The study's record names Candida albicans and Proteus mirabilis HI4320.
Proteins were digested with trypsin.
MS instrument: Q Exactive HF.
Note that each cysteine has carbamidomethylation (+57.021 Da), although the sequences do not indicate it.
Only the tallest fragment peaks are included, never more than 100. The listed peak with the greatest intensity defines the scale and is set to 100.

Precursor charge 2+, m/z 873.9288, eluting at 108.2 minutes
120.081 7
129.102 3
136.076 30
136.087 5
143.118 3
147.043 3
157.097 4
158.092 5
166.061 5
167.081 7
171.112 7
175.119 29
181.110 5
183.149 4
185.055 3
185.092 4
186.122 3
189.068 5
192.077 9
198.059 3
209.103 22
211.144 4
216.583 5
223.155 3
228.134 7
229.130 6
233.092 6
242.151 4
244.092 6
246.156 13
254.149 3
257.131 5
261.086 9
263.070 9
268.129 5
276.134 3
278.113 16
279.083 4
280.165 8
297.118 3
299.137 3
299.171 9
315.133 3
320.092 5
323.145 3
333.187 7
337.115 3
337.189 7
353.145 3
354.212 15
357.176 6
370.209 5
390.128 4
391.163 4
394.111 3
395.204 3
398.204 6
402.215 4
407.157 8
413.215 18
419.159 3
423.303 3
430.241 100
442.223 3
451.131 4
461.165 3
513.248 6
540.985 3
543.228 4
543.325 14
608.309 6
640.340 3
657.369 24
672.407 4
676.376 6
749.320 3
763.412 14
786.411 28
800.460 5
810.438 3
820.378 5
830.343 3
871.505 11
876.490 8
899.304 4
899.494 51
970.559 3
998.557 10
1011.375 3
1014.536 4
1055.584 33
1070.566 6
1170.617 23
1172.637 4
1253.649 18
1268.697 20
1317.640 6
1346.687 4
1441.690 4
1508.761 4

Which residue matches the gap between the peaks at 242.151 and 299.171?
The gap comes to 57.020. The residue that fits is glycine (G), residue mass 57.021.

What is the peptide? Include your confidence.
AGLGMM(+15.99)DGVLENIPSAR (almost certain)

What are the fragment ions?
[(129.102, "internal GV-CO"), (143.118, "internal GL-CO"), (157.097, "internal GV"), (158.092, "y(1)-NH3"), (167.081, "internal PS-H2O"), (171.112, "internal GL"), (175.119, "y(1)"), (183.149, "internal IP-CO"), (185.092, "internal PS"), (189.068, "internal GM"), (211.144, "internal IP"), (228.134, "internal NI"), (229.130, "y(2)-NH3"), (242.151, "b(3)"), (244.092, "internal EN"), (246.156, "y(2)"), (263.070, "internal M(+15.99)D"), (279.083, "internal MM(+15.99)"), (299.171, "b(4)"), (320.092, "internal M(+15.99)DG"), (333.187, "y(3)"), (357.176, "internal LEN"), (394.111, "internal MM(+15.99)D"), (413.215, "y(4)-NH3"), (419.159, "internal M(+15.99)DGV"), (430.241, "y(4)"), (451.131, "internal GMM(+15.99)D"), (513.248, "b(6)-CH4SO"), (543.325, "y(5)"), (640.340, "y(6)-NH3"), (657.369, "y(6)"), (786.411, "y(7)"), (899.494, "y(8)"), (998.557, "y(9)"), (1055.584, "y(10)"), (1170.617, "y(11)"), (1253.649, "y(12)-CH4SO")]